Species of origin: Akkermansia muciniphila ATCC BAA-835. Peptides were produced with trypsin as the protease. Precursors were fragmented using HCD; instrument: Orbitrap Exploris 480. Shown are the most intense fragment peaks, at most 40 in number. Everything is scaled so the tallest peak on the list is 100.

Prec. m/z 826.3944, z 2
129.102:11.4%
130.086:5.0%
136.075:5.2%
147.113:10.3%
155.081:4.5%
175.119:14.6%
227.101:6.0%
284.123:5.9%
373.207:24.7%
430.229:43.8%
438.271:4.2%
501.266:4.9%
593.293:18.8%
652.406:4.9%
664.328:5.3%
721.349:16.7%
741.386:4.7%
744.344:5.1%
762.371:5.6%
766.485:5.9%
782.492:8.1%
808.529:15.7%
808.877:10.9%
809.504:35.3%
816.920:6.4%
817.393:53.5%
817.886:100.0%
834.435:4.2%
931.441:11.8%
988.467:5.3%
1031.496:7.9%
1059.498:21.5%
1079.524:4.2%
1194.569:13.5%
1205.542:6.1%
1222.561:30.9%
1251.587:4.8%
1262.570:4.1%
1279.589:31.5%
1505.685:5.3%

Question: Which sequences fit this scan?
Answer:
#1 QSSNRNMLGAYGPEK | 99%

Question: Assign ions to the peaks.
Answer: {"y1": 147.113, "y3": 373.207, "y4": 430.229, "y5": 593.293, "y6": 664.328, "y7": 721.349, "y8": 834.435, "y10": 1079.524, "y14 2+": 762.371, "b8": 931.441, "b9": 988.467, "b10": 1059.498, "b11": 1222.561, "b12": 1279.589, "b14": 1505.685, "y1-H2O": 129.102, "y1-NH3": 130.086, "b11-NH3": 1205.542, "b12-NH3": 1262.570, "b14-H2O 2+": 744.344, "a11": 1194.569, "a12": 1251.587, "parent-H2O 2+": 817.393, "parent-NH3 2+": 817.886, "int GP": 155.081, "int PE": 227.101, "int GPE": 284.123, "immonium Y": 136.075}

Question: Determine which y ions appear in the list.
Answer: y1, y3, y4, y5, y6, y7, y8, y10 and y14.

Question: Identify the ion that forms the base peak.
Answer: The signal at m/z 817.886 corresponds to parent-NH3 2+, namely the whole peptide after loss of ammonia.

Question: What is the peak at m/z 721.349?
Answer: The peak at m/z 721.349 is assigned to y7, which represents the last 7 residues (GAYGPEK), charge 1+.

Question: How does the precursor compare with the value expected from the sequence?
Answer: Calculated m/z: 826.3965; error: -2.5 ppm.